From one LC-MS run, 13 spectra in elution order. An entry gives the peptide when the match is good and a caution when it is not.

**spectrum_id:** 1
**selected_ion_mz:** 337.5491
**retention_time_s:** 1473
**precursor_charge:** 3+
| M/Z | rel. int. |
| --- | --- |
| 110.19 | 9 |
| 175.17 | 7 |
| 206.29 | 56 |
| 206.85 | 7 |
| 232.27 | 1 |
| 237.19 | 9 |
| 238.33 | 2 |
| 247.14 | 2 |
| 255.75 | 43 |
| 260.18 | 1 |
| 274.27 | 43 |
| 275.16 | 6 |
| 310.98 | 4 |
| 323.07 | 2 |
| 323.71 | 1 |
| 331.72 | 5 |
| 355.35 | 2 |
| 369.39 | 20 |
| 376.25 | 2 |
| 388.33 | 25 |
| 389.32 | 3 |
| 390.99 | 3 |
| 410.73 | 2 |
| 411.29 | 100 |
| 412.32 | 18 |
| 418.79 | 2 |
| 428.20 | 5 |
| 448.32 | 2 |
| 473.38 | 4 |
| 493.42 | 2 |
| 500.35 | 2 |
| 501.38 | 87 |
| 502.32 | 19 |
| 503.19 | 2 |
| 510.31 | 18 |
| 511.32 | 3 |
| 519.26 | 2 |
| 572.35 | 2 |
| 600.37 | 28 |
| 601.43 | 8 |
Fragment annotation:
110.19 immonium H
175.17 y1
206.29 y3(2+)
255.75 y4(2+)
274.27 y2
369.39 b5(2+)
388.33 b2
389.32 b2 13C
411.29 y3
412.32 y3 13C
473.38 a3
501.38 b3
502.32 b3 13C
510.31 y4
511.32 y4 13C
600.37 b4
601.43 b4 13C
Candidate: [TMT6plex]-TGIVHVR - 98%
Share of listed intensity explained: 88%

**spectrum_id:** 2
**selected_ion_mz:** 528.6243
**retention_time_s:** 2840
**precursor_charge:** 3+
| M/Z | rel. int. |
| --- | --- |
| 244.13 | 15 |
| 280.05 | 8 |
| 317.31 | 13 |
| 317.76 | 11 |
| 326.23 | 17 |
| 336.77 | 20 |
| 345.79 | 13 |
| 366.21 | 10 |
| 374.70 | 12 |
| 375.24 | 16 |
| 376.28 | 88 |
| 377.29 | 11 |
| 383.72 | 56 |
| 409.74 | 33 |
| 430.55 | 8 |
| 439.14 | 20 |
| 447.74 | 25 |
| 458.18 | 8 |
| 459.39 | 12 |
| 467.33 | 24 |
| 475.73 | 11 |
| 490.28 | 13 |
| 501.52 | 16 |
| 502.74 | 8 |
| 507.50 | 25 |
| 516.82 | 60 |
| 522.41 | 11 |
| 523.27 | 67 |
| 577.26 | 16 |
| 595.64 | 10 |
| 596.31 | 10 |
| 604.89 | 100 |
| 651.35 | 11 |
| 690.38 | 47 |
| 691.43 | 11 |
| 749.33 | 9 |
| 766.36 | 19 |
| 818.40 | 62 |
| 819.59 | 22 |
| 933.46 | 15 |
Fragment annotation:
326.23 y3(2+)
336.77 b4-18(2+)
345.79 b4(2+)
374.70 y4-18(2+)
376.28 y1
377.29 y1 13C
383.72 y4(2+)
409.74 b5(2+)
447.74 y5(2+)
458.18 b6-18(2+)
467.33 b6(2+)
490.28 b2
522.41 b7-18(2+)
523.27 y2
577.26 b3
651.35 y3
690.38 b4
691.43 b4 13C
749.33 y4-17
766.36 y4
818.40 b5
819.59 b5 13C
933.46 b6
Candidate: [TMT6plex]-M[Oxidation]LSLQDQM[Oxidation]K[TMT6plex] - 99%
Share of listed intensity explained: 64%

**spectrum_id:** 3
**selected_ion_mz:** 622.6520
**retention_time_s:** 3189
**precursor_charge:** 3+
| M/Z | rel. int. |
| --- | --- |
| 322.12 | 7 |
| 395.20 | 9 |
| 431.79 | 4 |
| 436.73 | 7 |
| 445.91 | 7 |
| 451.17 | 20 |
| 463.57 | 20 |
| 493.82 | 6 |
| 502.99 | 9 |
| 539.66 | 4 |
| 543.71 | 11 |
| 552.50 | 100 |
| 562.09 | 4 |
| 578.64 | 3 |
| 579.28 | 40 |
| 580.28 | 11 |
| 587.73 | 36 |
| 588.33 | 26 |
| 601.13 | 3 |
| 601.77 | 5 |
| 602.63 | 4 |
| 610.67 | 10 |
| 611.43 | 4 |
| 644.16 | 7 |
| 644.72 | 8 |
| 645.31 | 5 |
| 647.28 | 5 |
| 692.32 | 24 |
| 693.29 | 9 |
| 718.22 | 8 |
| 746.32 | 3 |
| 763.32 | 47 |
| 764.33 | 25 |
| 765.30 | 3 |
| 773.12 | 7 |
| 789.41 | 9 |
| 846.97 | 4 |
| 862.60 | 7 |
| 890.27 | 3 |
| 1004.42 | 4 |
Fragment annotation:
322.12 y2
395.20 b6(2+)
431.79 y7(2+)
436.73 b7-18(2+)
445.91 b7(2+)
451.17 y3
493.82 b8-18(2+)
502.99 b8(2+)
543.71 b9-18(2+) or b9-17(2+)
552.50 b9(2+)
579.28 y4
580.28 y4 13C
587.73 b10(2+)
610.67 y11(2+)
644.72 b11(2+)
647.28 b4
692.32 y5
693.29 y5 13C
718.22 b5
746.32 y6-17
763.32 y6
764.33 y6 13C
773.12 b13(2+)
789.41 b6
1004.42 b8
Candidate: [TMT6plex]-GC[Carbamidomethyl]SIAATNVALQEM[Oxidation]R - 75%; else [TMT6plex]-GC[Carbamidomethyl]SLAATNVALQEM[Oxidation]R - 20%

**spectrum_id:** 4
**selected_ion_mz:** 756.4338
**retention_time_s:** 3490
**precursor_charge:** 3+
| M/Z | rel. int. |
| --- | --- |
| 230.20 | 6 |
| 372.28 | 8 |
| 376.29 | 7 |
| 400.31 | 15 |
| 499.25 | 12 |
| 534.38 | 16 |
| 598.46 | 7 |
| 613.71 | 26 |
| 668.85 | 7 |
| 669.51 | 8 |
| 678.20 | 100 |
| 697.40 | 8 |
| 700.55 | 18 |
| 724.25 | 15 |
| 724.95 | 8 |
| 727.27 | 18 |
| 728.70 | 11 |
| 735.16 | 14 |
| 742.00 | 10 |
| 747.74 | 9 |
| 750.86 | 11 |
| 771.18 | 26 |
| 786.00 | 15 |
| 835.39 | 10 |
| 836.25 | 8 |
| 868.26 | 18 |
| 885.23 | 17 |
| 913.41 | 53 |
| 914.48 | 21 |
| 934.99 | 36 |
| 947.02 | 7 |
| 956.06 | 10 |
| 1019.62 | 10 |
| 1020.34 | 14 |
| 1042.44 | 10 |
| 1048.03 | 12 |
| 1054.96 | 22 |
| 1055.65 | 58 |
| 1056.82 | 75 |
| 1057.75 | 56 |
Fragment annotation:
230.20 y2-18(2+)
372.28 a2
376.29 y1
400.31 b2
499.25 b3
534.38 y3
598.46 b4
613.71 y7(2+)
668.85 y8-18(2+)
678.20 y8(2+)
697.40 y4
700.55 b9(2+)
727.27 b5
728.70 b10(2+)
735.16 y9(2+)
771.18 y10(2+)
786.00 b11(2+)
835.39 y11(2+)
868.26 y6
885.23 y12(2+)
913.41 b7
914.48 b7 13C
934.99 y13(2+)
1042.44 b8
Candidate: [TMT6plex]-GIVVEADEK[TMT6plex]GNYGTK[TMT6plex] - 99%
Share of listed intensity explained: 59%

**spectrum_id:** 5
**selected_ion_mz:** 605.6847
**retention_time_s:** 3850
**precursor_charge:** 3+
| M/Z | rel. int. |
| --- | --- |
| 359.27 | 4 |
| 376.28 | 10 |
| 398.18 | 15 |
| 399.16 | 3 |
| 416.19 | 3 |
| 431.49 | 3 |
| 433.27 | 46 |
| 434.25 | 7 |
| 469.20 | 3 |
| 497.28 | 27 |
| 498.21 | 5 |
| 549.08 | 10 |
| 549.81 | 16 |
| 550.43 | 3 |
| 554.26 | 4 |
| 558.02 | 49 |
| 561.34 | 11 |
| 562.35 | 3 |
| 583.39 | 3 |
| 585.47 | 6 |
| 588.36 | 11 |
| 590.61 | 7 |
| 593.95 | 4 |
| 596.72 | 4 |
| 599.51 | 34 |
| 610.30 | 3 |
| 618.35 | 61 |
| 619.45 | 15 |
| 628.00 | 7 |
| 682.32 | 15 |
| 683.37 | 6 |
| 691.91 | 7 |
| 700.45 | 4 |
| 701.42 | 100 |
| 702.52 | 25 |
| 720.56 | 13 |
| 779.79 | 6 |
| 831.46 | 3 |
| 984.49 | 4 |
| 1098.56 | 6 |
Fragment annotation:
376.28 y1
433.27 y2
434.25 y2 13C
549.81 b9(2+)
558.02 y9(2+)
561.34 y3
562.35 y3 13C
588.36 b4
599.51 b10(2+)
618.35 y4
619.45 y4 13C
628.00 b11(2+)
691.91 b12(2+)
700.45 y5-17
701.42 b5
702.52 b5 13C
720.56 b13(2+)
831.46 y6
984.49 b8
1098.56 b9
Candidate: [TMT6plex]-GTSILPGENVGQGK[TMT6plex] - 99%
Share of listed intensity explained: 76%

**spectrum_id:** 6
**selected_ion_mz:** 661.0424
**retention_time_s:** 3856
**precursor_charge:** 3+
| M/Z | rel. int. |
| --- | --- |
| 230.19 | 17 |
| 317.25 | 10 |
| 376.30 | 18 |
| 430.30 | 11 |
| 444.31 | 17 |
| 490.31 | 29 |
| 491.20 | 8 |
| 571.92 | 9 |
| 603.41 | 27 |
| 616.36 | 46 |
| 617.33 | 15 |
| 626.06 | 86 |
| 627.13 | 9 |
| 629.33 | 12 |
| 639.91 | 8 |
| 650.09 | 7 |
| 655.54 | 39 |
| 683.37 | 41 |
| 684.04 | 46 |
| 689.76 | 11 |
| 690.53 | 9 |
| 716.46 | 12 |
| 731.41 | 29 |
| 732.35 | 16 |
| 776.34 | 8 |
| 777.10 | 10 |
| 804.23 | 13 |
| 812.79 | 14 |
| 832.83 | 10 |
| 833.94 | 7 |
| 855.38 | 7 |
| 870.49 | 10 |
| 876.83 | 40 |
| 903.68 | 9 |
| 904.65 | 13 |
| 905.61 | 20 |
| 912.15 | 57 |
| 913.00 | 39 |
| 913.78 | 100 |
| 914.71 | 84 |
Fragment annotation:
317.25 b1
376.30 y1
430.30 b2
444.31 b6(2+)
490.31 y2
491.20 y2 13C
603.41 y3
616.36 b4
617.33 b4 13C
626.06 y8(2+)
683.37 y9(2+)
689.76 b10(2+)
716.46 y4
731.41 b5
732.35 b5 13C
776.34 y11(2+)
832.83 y12(2+)
870.49 b6-17
Candidate: [TMT6plex]-SLGEDRYSQLINK[TMT6plex] - 99%
Share of listed intensity explained: 41%

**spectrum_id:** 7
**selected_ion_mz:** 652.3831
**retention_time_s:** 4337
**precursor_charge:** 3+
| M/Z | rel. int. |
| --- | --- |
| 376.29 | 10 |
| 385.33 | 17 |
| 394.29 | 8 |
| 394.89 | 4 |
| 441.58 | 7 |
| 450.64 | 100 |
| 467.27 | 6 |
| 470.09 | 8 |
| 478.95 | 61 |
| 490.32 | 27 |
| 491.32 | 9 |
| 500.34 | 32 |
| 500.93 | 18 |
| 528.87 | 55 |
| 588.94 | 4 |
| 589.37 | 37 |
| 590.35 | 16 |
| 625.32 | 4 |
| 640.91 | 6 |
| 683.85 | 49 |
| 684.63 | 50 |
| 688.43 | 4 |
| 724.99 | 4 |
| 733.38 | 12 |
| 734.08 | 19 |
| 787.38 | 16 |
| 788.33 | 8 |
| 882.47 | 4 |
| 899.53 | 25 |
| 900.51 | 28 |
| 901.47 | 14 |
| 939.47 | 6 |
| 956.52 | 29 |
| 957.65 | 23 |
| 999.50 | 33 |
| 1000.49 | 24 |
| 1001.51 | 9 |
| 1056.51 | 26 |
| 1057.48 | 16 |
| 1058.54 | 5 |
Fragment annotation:
376.29 y1
394.29 b6(2+)
450.64 b7(2+)
478.95 y7(2+)
490.32 y2
491.32 y2 13C
500.34 b8(2+)
589.37 y3
590.35 y3 13C
625.32 b11-18(2+)
683.85 b12(2+)
688.43 y4
733.38 b13(2+)
787.38 b6
788.33 b6 13C
899.53 y6
900.51 b7
901.47 b7 13C
939.47 y7-17
956.52 y7
999.50 b8
1000.49 b8 13C
1056.51 b9
1057.48 b9 13C
Candidate: [TMT6plex]-EAQASALVGPNVVNK[TMT6plex] - 99%
Share of listed intensity explained: 71%

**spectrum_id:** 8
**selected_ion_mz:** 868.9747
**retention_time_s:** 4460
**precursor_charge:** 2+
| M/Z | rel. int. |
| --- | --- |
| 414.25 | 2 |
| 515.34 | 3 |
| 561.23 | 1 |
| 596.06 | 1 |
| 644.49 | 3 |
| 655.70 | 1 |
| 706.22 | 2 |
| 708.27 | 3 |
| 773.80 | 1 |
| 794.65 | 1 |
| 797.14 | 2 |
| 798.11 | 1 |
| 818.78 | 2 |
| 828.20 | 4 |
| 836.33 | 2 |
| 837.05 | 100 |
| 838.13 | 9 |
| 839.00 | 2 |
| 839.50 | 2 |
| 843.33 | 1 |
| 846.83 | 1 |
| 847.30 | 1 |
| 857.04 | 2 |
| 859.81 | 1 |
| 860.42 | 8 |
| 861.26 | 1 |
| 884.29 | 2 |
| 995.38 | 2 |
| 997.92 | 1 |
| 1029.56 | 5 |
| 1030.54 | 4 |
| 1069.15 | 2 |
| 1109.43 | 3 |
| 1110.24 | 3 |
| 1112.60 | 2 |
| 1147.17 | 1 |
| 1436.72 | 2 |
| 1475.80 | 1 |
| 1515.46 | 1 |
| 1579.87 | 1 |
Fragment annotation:
515.34 b3
708.27 y6
1029.56 b8
1030.54 b8 13C
1109.43 y10
1475.80 b12
Candidate: [TMT6plex]-ALTINTADM[Oxidation]SIVSR - 90%
Share of listed intensity explained: 10%

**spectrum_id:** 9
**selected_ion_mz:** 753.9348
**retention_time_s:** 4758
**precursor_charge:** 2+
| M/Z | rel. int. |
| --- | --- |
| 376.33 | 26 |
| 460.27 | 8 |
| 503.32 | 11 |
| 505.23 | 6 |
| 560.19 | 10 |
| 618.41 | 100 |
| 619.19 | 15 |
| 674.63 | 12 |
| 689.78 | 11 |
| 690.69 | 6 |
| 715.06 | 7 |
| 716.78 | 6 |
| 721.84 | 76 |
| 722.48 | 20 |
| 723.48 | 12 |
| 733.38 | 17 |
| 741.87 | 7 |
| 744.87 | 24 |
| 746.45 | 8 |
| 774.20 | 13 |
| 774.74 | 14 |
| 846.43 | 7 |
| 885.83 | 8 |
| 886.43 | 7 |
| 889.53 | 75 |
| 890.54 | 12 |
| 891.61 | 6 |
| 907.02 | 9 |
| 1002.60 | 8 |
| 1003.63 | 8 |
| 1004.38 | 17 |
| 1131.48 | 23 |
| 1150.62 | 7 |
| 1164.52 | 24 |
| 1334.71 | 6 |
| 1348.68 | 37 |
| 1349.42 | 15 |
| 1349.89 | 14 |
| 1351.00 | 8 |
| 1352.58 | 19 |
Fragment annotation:
376.33 y1
503.32 b2
505.23 y2
560.19 b3
618.41 y3
733.38 y4
744.87 prec-18(2+)
746.45 a5
774.20 b5
846.43 y5
889.53 b6
890.54 b6 13C
1002.60 b7
1004.38 y7
1131.48 b8
1164.52 y8
Candidate: [TMT6plex]-LC[Carbamidomethyl]GTIDIEK[TMT6plex] - 99%
Share of listed intensity explained: 53%

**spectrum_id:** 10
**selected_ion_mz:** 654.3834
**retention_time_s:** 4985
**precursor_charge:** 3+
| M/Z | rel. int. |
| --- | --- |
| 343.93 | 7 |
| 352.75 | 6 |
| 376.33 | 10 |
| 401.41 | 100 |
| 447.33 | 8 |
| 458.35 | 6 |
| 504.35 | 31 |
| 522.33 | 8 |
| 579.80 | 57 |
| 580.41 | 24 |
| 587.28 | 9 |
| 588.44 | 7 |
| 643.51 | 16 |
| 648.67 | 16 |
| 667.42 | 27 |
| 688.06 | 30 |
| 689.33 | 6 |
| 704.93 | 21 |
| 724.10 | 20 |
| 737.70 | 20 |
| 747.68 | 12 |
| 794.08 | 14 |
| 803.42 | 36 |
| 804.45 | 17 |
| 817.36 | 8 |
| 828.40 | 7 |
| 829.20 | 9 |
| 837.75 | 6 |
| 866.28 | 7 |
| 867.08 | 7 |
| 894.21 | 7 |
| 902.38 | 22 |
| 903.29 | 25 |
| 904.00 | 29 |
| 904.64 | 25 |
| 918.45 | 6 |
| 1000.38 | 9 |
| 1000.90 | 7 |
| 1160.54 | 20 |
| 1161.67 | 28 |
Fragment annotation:
343.93 b2(2+)
401.41 b3(2+)
522.33 b5(2+)
579.80 b6(2+)
587.28 y5
648.67 prec-18(3+)
688.06 b8(2+)
737.70 b9(2+)
794.08 b10(2+)
803.42 y7
804.45 y7 13C
817.36 y12(2+)
828.40 b11-18(2+)
837.75 b11(2+)
894.21 b12(2+)
918.45 y8
1160.54 y10
Candidate: [TMT6plex]-VK[TMT6plex]DLEDSEVLSLR - 99%
Share of listed intensity explained: 50%

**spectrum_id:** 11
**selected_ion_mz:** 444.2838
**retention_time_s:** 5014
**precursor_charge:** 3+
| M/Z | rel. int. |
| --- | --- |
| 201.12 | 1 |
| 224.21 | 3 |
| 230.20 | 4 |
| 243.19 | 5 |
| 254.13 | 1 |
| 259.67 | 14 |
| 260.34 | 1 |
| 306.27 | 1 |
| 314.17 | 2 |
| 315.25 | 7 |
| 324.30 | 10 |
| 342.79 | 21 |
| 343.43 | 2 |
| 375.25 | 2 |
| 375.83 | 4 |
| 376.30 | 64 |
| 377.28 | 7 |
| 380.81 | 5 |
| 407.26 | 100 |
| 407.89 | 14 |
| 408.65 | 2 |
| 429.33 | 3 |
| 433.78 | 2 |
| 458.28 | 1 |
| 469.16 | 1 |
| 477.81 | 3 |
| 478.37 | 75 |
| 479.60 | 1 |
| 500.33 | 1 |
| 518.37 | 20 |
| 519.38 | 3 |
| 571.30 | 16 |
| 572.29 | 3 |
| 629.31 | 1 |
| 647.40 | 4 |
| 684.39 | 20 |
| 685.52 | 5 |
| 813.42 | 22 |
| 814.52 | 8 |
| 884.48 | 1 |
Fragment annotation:
224.21 y2(2+)
259.67 y3(2+)
315.25 y4-18(2+)
324.30 y4(2+)
342.79 b4(2+)
376.30 y1
377.28 y1 13C
380.81 y5(2+)
407.26 b5(2+)
429.33 y2-18
478.37 b7(2+)
518.37 y3
519.38 y3 13C
571.30 b3
572.29 b3 13C
647.40 y4
684.39 b4
685.52 b4 13C
813.42 b5
814.52 b5 13C
884.48 b6
Candidate: [TMT6plex]-DILLEAAK[TMT6plex] - 99%
Share of listed intensity explained: 89%

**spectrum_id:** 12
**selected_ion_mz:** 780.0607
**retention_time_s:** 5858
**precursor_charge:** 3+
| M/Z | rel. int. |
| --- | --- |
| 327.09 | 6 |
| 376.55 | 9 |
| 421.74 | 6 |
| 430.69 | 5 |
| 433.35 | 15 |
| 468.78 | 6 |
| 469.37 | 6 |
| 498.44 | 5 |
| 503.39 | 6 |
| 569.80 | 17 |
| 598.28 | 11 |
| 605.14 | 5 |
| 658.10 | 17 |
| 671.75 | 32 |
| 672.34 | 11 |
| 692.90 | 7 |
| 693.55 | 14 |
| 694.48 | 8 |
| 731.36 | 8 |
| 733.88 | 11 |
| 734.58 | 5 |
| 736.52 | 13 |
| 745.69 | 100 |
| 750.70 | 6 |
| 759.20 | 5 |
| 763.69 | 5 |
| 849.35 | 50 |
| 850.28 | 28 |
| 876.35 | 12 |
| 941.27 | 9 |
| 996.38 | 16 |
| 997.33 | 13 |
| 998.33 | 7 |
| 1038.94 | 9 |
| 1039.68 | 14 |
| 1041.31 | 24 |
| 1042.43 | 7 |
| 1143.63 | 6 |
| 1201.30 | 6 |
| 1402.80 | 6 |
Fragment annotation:
327.09 b5(2+)
376.55 y6(2+) or b6(2+)
433.35 b7(2+)
468.78 b8(2+)
569.80 b10(2+)
598.28 b11(2+)
605.14 y5
658.10 y11(2+)
671.75 b12(2+)
692.90 y12-18(2+)
736.52 b13-18(2+)
745.69 b13(2+)
849.35 y7
850.28 y7 13C
996.38 y8
997.33 y8 13C
1143.63 y9
1402.80 y12
Candidate: [TMT6plex]-SAHGAVLASDGFFPFDDTVR - 99%
Share of listed intensity explained: 65%

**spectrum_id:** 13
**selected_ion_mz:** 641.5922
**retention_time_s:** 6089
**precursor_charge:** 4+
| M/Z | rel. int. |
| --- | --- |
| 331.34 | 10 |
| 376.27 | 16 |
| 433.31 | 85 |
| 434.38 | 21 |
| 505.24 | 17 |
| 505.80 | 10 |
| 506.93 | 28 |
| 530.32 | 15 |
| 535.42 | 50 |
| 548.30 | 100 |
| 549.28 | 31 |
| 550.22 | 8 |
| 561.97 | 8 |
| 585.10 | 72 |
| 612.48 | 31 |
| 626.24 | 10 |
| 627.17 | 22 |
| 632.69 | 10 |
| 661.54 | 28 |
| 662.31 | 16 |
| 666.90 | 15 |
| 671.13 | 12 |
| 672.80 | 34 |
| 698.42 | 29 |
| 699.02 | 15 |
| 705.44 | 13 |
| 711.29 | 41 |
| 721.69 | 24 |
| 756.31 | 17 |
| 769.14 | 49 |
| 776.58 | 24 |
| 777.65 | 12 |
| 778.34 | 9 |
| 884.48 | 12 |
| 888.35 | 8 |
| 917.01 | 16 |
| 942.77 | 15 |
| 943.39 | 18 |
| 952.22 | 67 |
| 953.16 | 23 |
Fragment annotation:
331.34 y4(2+)
376.27 y1
433.31 y2
434.38 y2 13C
505.24 y8(2+)
530.32 y3-18
535.42 b7(2+)
548.30 y3
549.28 y3 13C
561.97 y9(2+)
612.48 y10(2+)
661.54 y4
671.13 b10(2+)
698.42 y12(2+)
721.69 b11(2+)
756.31 b4
769.14 b12-18(2+)
776.58 y14(2+)
778.34 b12(2+)
884.48 b5
888.35 b14(2+)
952.22 b16(2+)
Candidate: [TMT6plex]-YSFEQQGVTATIYGGALDGK[TMT6plex] - 99%
Share of listed intensity explained: 64%

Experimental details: The sample derives from Paulinella chromatophora. Recorded for this sample: material: cells; channels: 10 differential centrifugation fractions plus whole cell lysate. The digest was prepared with trypsin. Tandem mass spectra were obtained on Orbitrap Fusion Lumos by means of CID fragmentation. Fragment m/z values are accurate only to about 0.5.